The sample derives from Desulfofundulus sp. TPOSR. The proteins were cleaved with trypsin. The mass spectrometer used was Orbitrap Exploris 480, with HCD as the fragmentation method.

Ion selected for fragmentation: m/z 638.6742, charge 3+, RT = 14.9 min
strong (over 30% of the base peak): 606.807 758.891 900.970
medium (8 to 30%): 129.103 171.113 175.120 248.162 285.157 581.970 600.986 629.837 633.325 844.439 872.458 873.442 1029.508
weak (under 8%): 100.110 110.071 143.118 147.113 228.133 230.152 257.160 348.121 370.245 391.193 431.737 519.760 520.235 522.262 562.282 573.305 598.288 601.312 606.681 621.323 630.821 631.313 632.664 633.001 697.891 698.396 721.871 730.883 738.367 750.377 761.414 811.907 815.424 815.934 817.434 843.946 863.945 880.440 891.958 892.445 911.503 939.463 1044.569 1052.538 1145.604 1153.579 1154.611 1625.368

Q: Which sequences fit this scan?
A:
1) LGGGIGTRGPGETKLETDR (confidence 0.99)

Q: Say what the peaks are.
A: 900.970 [y18++], 758.891 [y14++], 872.458 [y17++], 633.325 [y5+], 175.120 [y1+], 581.970 [y17+++], 171.113 [b2+], 844.439 [y7-H2O+], 285.157 [b4+], 633.001 [parent-NH3+++], 843.946 [y16++], 520.235 [y4+], 892.445 [y18-NH3++], 750.377 [y14-NH3++], 815.424 [y15++], 1052.538 [b12+], 431.737 [y7++], 143.118 [a2+], 761.414 [y6+], 257.160 [a4+], 632.664 [parent-H2O+++], 573.305 [y10++], 863.945 [y17-NH3++], 721.871 [y13-NH3++], 891.958 [y18-H2O++], 391.193 [y3+], 1153.579 [b13+], 697.891 [b15++], 698.396 [b15++ isotope], 228.133 [b3+], 230.152 [TK internal]